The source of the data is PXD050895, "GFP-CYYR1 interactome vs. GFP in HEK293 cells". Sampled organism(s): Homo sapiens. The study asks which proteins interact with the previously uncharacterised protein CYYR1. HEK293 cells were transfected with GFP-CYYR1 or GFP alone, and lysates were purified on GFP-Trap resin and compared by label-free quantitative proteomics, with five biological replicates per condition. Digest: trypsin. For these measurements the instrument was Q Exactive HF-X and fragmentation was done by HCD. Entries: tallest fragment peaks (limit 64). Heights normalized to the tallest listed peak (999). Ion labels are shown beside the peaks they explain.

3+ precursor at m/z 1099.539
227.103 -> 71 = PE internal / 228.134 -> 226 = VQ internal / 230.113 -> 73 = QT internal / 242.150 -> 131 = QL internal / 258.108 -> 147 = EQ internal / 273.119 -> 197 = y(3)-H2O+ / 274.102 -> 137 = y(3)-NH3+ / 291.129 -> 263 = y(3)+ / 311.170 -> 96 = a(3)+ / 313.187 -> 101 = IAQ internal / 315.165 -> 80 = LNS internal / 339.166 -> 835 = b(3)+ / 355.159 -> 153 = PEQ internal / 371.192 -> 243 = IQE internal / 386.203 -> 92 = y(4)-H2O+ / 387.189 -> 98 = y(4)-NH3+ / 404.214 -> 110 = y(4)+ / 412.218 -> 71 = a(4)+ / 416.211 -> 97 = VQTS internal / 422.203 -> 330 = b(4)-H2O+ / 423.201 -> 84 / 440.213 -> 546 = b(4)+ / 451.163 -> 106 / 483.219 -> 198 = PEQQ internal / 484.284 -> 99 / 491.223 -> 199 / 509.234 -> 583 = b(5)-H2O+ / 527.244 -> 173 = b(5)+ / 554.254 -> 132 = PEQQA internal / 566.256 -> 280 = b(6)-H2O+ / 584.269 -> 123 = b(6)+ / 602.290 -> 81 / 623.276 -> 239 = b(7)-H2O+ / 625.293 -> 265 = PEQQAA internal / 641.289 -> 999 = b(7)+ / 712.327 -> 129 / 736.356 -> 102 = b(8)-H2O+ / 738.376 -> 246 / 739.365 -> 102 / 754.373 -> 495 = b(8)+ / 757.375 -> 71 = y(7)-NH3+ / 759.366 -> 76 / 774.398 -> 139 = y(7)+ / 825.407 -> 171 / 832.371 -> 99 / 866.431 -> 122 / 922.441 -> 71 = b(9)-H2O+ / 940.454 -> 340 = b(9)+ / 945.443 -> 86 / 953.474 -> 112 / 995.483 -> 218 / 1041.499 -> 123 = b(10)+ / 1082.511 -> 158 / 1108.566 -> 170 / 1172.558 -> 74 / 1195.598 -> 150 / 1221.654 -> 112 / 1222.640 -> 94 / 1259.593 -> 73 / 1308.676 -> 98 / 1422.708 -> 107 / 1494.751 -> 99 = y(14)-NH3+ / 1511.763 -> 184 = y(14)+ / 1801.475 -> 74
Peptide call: [Gln->pyro-Glu]-QVQTSGGLWTECIAQLSPEQQAAIQELLNSA
Match confidence: 90%
Lower-ranked matches: none found
PTMs: cyclisation to pyroglutamate on the N-terminus
Theoretical neutral mass: 3295.6031 Da
Matched intensity: 74%
Bond coverage: 12 of 30
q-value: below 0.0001
Protein: Importin-5 (IPO5, O00410)
Position in protein: 1067-1097
Neutral mass: 3295.595 Da
Stretches of unproven order: Q1-Q3, E11-S17, P18-I24, Q25-L27, N29-A31